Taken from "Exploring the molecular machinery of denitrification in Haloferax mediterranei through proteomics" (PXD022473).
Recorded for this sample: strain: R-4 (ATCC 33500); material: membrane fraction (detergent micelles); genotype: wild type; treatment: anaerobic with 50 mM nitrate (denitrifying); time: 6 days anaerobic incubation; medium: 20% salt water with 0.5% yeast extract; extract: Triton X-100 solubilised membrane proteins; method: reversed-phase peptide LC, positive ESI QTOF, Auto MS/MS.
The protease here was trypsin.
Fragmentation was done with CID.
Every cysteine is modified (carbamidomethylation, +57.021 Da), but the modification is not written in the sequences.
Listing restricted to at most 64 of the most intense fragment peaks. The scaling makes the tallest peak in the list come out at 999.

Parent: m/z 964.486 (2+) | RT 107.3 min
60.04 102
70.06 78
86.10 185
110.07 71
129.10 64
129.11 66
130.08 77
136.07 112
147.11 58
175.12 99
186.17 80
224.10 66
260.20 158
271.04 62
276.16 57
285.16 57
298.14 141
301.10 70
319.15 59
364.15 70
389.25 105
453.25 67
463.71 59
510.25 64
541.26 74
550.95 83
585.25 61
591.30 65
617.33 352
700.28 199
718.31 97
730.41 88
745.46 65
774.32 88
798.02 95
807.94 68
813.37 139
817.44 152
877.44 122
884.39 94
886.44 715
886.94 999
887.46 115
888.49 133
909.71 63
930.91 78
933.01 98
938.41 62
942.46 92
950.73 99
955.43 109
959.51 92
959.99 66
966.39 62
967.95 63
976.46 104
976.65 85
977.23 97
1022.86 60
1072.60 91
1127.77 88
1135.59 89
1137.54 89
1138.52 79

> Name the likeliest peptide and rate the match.
[Carbamyl]-IPAESAEDLAASLPMEIK
Probability: 90%

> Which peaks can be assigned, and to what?
mz,ion
70.06,imm. P
86.10,imm. L/I
130.08,y1-17
147.11,y1
260.20,y2
298.14,int. PAE
541.26,b5
617.33,y5
730.41,y6
817.44,y7
877.44,y17-18^2
886.44,y17^2
886.94,y17^2 M+1
888.49,y8
959.51,y9
1072.60,y10